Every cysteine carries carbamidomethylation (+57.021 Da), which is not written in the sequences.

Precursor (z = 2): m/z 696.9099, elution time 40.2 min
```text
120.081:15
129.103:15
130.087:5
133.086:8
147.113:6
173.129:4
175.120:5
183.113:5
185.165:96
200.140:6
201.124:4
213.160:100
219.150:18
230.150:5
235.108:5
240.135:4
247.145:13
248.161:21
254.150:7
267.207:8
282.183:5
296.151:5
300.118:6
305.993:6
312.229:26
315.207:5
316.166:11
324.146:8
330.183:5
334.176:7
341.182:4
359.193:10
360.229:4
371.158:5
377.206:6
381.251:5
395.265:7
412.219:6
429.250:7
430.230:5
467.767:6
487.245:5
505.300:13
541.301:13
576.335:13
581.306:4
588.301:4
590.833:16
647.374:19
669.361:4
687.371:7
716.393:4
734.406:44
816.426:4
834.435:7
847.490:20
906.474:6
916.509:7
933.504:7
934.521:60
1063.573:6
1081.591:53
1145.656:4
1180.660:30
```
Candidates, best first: {"VIVFSLSAAKETK": "high"}
Share of listed intensity explained: 82%; Protein's organism: Homo sapiens; Precursor neutral mass: 1391.805 Da
Explained peaks:
- F immonium, 120.081
- y(1)-H2O, 129.103
- y(1)-NH3, 130.087
- y(1), 147.113
- internal-SL-CO, 173.129
- internal-SL-H2O, 183.113
- a(2), 185.165
- internal-AK, 200.140
- internal-SL, 201.124
- b(2), 213.160
- internal-VF-CO, 219.150
- y(2)-H2O, 230.150
- internal-FS, 235.108
- internal-VF, 247.145
- y(2), 248.161
- b(3), 312.229
- internal-VFS-H2O, 316.166
- internal-VFS, 334.176
- y(3)-H2O, 359.193
- internal-IVF, 360.229
- y(3), 377.206
- internal-AKET, 430.230
- y(9)^2+, 467.767
- y(4), 505.300
- y(10)^2+, 541.301
- y(5), 576.335
- y(11)^2+, 590.833
- y(6), 647.374
- y(7)-H2O, 716.393
- y(7), 734.406
- y(8), 847.490
- y(9)-H2O, 916.509
- y(9), 934.521
- y(10)-H2O, 1063.573
- y(10), 1081.591
- b(11), 1145.656
- y(11), 1180.660

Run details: Sample organism: Homo sapiens. The enzyme used for digestion was trypsin. Precursor fragmentation: HCD.